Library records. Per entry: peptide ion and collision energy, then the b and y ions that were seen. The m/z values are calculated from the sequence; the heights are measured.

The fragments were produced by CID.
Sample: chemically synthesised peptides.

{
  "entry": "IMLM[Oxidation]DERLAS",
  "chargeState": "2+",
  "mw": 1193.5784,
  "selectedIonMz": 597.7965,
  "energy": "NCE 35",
  "ions": {"177.087": [1, "y2"], "245.132": [12, "b2"], "288.161": [1, "y5²⁺"], "290.171": [1, "y3"], "358.216": [4, "b3"], "419.192": [1, "y7²⁺"], "446.272": [7, "y4"], "453.215": [12, "b7²⁺"], "475.734": [40, "y8²⁺"], "505.251": [6, "b4"], "509.757": [49, "b8²⁺"], "541.254": [20, "y9²⁺"], "545.275": [100, "b9²⁺"], "575.315": [10, "y5"], "620.278": [6, "b5"], "690.342": [14, "y6"], "749.321": [3, "b6"], "837.377": [19, "y7"], "905.422": [11, "b7"], "950.461": [37, "y8"], "1018.506": [13, "b8"], "1081.502": [3, "y9"], "1089.543": [3, "b9"]}
}

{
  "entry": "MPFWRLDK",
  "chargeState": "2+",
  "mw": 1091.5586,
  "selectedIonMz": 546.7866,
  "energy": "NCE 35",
  "ions": {"229.101": [2, "b2"], "262.140": [5, "y2"], "266.166": [1, "y4²⁺"], "359.206": [3, "y5²⁺"], "359.678": [3, "b5²⁺"], "375.224": [5, "y3"], "376.169": [13, "b3"], "416.220": [8, "b6²⁺"], "432.740": [36, "y6²⁺"], "473.734": [28, "b7²⁺"], "481.266": [100, "y7²⁺"], "531.325": [39, "y4"], "562.248": [5, "b4"], "717.404": [18, "y5"], "718.349": [14, "b5"], "831.433": [6, "b6"], "864.473": [29, "y6"], "946.460": [23, "b7"], "961.525": [25, "y7"]}
}

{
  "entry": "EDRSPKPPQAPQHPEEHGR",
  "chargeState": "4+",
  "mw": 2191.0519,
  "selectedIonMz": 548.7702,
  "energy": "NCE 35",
  "ions": {"166.752": [1, "y4³⁺"], "175.119": [1, "y1"], "185.103": [1, "y3²⁺"], "201.093": [1, "b3²⁺"], "232.140": [2, "y2"], "238.457": [1, "b6³⁺"], "242.117": [1, "y6³⁺"], "245.077": [1, "b2"], "249.625": [1, "y4²⁺"], "293.135": [1, "b5²⁺"], "303.159": [1, "b8³⁺"], "314.146": [1, "y5²⁺"], "330.490": [1, "y8³⁺"], "357.182": [1, "b6²⁺"], "362.672": [73, "y6²⁺"], "362.841": [73, "y9³⁺"], "369.199": [7, "y3"], "369.524": [7, "b10³⁺"], "401.178": [3, "b3"], "405.709": [13, "b7²⁺"], "429.206": [1, "y11³⁺"], "431.202": [4, "y7²⁺"], "444.562": [1, "b12³⁺"], "454.235": [3, "b8²⁺"], "461.557": [8, "y12³⁺"], "488.210": [33, "b4"], "490.248": [11, "b13³⁺"], "493.908": [100, "y13³⁺"], "495.231": [3, "y8²⁺"], "498.242": [14, "y4"], "518.265": [9, "b9²⁺"], "522.599": [11, "b14³⁺"], "536.606": [13, "y14³⁺"], "543.757": [1, "y9²⁺"], "553.783": [2, "b10²⁺"], "565.613": [4, "b15³⁺"], "579.276": [8, "y10²⁺"], "585.263": [3, "b5"], "597.968": [3, "y16³⁺"], "602.309": [7, "b11²⁺"], "608.627": [5, "b16³⁺"], "627.284": [9, "y5"], "643.305": [3, "y11²⁺"], "654.314": [2, "b17³⁺"], "666.339": [27, "b12²⁺"], "673.321": [5, "b18³⁺"], "688.344": [2, "y18³⁺"], "691.832": [40, "y12²⁺"], "713.358": [35, "b6"], "724.337": [29, "y6"], "734.868": [70, "b13²⁺"], "740.358": [26, "y13²⁺"], "783.395": [1, "b14²⁺"], "804.406": [1, "y14²⁺"], "810.410": [1, "b7"], "861.396": [2, "y7"], "896.448": [1, "y16²⁺"], "907.463": [1, "b8"], "912.437": [1, "b16²⁺"], "989.455": [1, "y8"], "1009.477": [1, "b18²⁺"], "1032.012": [1, "y18²⁺"], "1035.522": [1, "b9"], "1086.508": [2, "y9"], "1106.559": [1, "b10"], "1157.545": [1, "y10"], "1203.612": [1, "b11"], "1285.603": [1, "y11"], "1331.670": [1, "b12"]}
}

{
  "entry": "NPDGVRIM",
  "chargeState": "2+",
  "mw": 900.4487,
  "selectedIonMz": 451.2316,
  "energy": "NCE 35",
  "ions": {"150.058": [8, "y1"], "212.103": [13, "b2"], "263.142": [13, "y2"], "288.170": [2, "y5²⁺"], "320.164": [7, "b6²⁺"], "327.130": [6, "b3"], "345.684": [11, "y6²⁺"], "384.151": [7, "b4"], "394.210": [100, "y7²⁺"], "419.243": [92, "y3"], "483.220": [7, "b5"], "518.312": [6, "y4"], "575.333": [36, "y5"], "639.321": [11, "b6"], "690.360": [32, "y6"], "752.405": [12, "b7"], "787.413": [11, "y7"]}
}

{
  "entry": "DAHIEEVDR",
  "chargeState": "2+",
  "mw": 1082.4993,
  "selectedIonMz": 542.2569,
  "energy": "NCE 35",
  "ions": {"175.119": [4, "y1"], "187.071": [1, "b2"], "219.111": [1, "b4²⁺"], "283.632": [1, "b5²⁺"], "290.146": [2, "y2"], "324.130": [28, "b3"], "324.153": [28, "y5²⁺"], "389.214": [6, "y3"], "437.214": [14, "b4"], "449.225": [100, "y7²⁺"], "455.201": [1, "b8²⁺"], "484.743": [29, "y8²⁺"], "518.257": [10, "y4"], "566.257": [5, "b5"], "647.299": [45, "y5"], "695.299": [4, "b6"], "760.384": [42, "y6"], "794.368": [3, "b7"], "897.442": [2, "y7"], "909.395": [7, "b8"], "968.480": [1, "y8"]}
}

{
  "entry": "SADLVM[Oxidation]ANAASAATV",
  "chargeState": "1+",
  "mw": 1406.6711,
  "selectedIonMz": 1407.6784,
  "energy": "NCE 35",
  "ions": {"486.256": [2, "b5"], "633.291": [3, "b6"], "704.328": [7, "b7"], "704.357": [7, "y8"], "775.394": [8, "y9"], "818.371": [1, "b8"], "889.408": [21, "b9"], "922.430": [9, "y10"], "960.445": [36, "b10"], "1021.498": [9, "y11"], "1047.478": [18, "b11"], "1118.515": [65, "b12"], "1134.582": [1, "y12"], "1189.552": [100, "b13"], "1249.609": [5, "y13"], "1290.599": [90, "b14"]}
}

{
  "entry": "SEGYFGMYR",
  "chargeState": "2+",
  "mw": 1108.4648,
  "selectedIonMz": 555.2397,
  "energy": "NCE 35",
  "ions": {"175.119": [4, "y1"], "217.082": [29, "b2"], "274.103": [15, "b3"], "337.160": [2, "y5²⁺"], "338.182": [16, "y2"], "437.167": [31, "b4"], "447.202": [6, "y7²⁺"], "469.223": [7, "y3"], "511.724": [9, "y8²⁺"], "526.244": [62, "y4"], "584.235": [19, "b5"], "641.257": [3, "b6"], "673.313": [93, "y5"], "772.297": [6, "b7"], "836.376": [10, "y6"], "893.397": [100, "y7"], "935.360": [6, "b8"], "1022.440": [1, "y8"]}
}

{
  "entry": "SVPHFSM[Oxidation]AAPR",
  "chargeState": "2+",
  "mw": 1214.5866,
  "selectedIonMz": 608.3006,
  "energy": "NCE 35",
  "ions": {"175.119": [1, "y1"], "187.108": [1, "b2"], "272.172": [2, "y2"], "281.144": [1, "y5²⁺"], "284.160": [1, "b3"], "328.164": [1, "b6²⁺"], "343.209": [1, "y3"], "398.195": [1, "y7²⁺"], "414.246": [1, "y4"], "421.219": [1, "b4"], "437.200": [1, "b8²⁺"], "466.724": [2, "y8²⁺"], "472.718": [1, "b9²⁺"], "515.250": [100, "y9²⁺"], "521.245": [1, "b10²⁺"], "561.281": [1, "y5"], "568.288": [1, "b5"], "648.313": [2, "y6"], "655.320": [1, "b6"], "795.382": [5, "y7"], "802.355": [1, "b7"], "873.392": [1, "b8"], "932.441": [1, "y8"], "944.429": [2, "b9"], "1029.493": [3, "y9"], "1041.482": [1, "b10"]}
}

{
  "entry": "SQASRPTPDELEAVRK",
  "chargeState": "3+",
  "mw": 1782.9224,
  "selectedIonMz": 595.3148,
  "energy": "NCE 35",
  "ions": {"216.098": [8, "b2"], "237.163": [1, "y4²⁺"], "287.135": [2, "b3"], "301.685": [1, "y5²⁺"], "303.214": [2, "y2"], "314.164": [1, "b6²⁺"], "358.227": [6, "y6²⁺"], "364.688": [1, "b7²⁺"], "374.167": [1, "b4"], "402.282": [7, "y3"], "422.748": [7, "y7²⁺"], "470.728": [1, "b9²⁺"], "473.319": [18, "y4"], "530.268": [5, "b5"], "535.249": [8, "b10²⁺"], "579.312": [2, "y10²⁺"], "602.362": [17, "y5"], "627.838": [3, "y11²⁺"], "656.312": [4, "b12²⁺"], "715.446": [10, "y6"], "728.369": [10, "b7"], "741.365": [1, "b14²⁺"], "749.405": [19, "y13²⁺"], "784.923": [100, "y14²⁺"], "819.416": [13, "b15²⁺"], "825.421": [1, "b8"], "844.489": [5, "y7"], "940.448": [6, "b9"], "959.516": [2, "y8"], "1056.568": [2, "y9"], "1069.491": [7, "b10"], "1157.616": [1, "y10"], "1182.575": [1, "b11"], "1254.669": [1, "y11"], "1311.618": [1, "b12"], "1382.655": [1, "b13"]}
}

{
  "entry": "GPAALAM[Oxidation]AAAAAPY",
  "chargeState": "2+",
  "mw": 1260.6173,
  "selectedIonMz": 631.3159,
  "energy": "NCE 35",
  "ions": {"182.081": [1, "y1"], "226.119": [1, "b3"], "279.134": [59, "y2"], "297.156": [2, "b4"], "350.171": [20, "y3"], "410.240": [3, "b5"], "421.208": [3, "y4"], "481.277": [3, "b6"], "492.245": [6, "y5"], "563.282": [3, "y6"], "634.320": [1, "y7"], "699.349": [2, "b8"], "770.387": [9, "b9"], "781.355": [2, "y8"], "841.424": [8, "b10"], "852.392": [3, "y9"], "912.461": [40, "b11"], "965.476": [6, "y10"], "983.498": [100, "b12"], "1036.513": [1, "y11"], "1080.551": [2, "b13"]}
}

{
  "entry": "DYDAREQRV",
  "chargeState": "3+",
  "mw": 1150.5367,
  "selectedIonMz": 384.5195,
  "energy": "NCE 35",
  "ions": {"118.086": [1, "y1"], "201.627": [1, "y3²⁺"], "266.148": [1, "y4²⁺"], "274.187": [1, "y2"], "279.098": [10, "b2"], "311.135": [1, "b5²⁺"], "344.198": [2, "y5²⁺"], "379.717": [5, "y6²⁺"], "394.124": [1, "b3"], "402.246": [2, "y3"], "437.230": [100, "y7²⁺"], "465.162": [1, "b4"], "517.736": [2, "b8²⁺"], "518.762": [2, "y8²⁺"], "531.289": [1, "y4"], "621.263": [1, "b5"], "750.305": [1, "b6"], "758.427": [1, "y6"]}
}

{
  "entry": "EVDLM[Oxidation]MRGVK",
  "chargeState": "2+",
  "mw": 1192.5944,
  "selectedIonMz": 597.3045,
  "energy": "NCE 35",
  "ions": {"229.118": [7, "b2"], "246.181": [2, "y2"], "295.676": [1, "y5²⁺"], "303.203": [11, "y3"], "344.145": [14, "b3"], "369.193": [5, "y6²⁺"], "425.736": [100, "y7²⁺"], "446.207": [4, "b7²⁺"], "457.229": [5, "b4"], "459.304": [14, "y4"], "474.717": [8, "b8²⁺"], "483.249": [72, "y8²⁺"], "524.252": [4, "b9²⁺"], "532.783": [57, "y9²⁺"], "590.344": [34, "y5"], "604.265": [1, "b5"], "735.305": [2, "b6"], "737.380": [34, "y6"], "850.464": [37, "y7"], "891.406": [11, "b7"], "948.428": [13, "b8"], "965.491": [50, "y8"], "1047.496": [59, "b9"], "1064.559": [3, "y9"]}
}

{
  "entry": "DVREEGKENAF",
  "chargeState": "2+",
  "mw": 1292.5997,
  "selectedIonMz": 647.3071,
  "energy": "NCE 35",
  "ions": {"215.103": [1, "b2"], "237.123": [1, "y2"], "315.148": [1, "b5²⁺"], "333.166": [1, "y6²⁺"], "351.166": [1, "y3"], "371.204": [3, "b3"], "397.688": [1, "y7²⁺"], "407.706": [1, "b7²⁺"], "462.209": [1, "y8²⁺"], "472.228": [5, "b8²⁺"], "480.209": [2, "y4"], "500.246": [6, "b4"], "529.249": [5, "b9²⁺"], "540.259": [4, "y9²⁺"], "564.768": [13, "b10²⁺"], "589.794": [100, "y10²⁺"], "608.304": [1, "y5"], "629.289": [16, "b5"], "665.325": [4, "y6"], "686.310": [6, "b6"], "794.368": [1, "y7"], "814.405": [11, "b7"], "923.411": [1, "y8"], "943.448": [6, "b8"], "1057.491": [1, "b9"], "1079.512": [1, "y9"], "1128.528": [1, "b10"]}
}